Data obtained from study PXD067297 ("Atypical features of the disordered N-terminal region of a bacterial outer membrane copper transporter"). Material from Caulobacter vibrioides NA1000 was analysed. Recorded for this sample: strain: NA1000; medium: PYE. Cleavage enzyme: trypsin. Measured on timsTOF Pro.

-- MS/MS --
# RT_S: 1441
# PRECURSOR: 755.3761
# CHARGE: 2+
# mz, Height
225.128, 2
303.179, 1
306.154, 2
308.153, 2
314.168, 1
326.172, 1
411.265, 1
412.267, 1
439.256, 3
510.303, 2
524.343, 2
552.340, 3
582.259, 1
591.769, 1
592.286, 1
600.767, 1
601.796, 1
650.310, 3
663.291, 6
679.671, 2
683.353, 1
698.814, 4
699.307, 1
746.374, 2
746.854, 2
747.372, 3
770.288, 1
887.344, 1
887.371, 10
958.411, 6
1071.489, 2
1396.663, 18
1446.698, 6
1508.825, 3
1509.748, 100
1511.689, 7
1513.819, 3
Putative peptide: LPVELASHC(cam)EAAGR
Conf.: 0.99
Other contenders: n/a
Chemical formula: C63H104N20O21S
Calculated mass: 1508.7406 Da
Explained intensity: 78%
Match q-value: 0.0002
Protein match: UDP-2,3-diacylglucosamine pyrophosphatase LpxI (lpxI, Q9A716)
Taxon: Caulobacter vibrioides
Measured neutral mass: 1508.738 Da
Order taken from the database: S7-H8, C9-A11, A12-R14
Annotation: 303.179 -> y3; 663.291 -> y6; 887.371 -> y8; 958.411 -> y9; 1071.489 -> y10; 600.767 -> y11^2+; 650.310 -> y12^2+; 1396.663 -> y13; 439.256 -> b4; 552.340 -> b5; 591.769 -> y11-H2O^2+; 524.343 -> a5; 746.374 -> precursor-H2O^2+; 746.854 -> precursor-NH3^2+; 1509.748 -> precursor; 326.172 -> internal PVE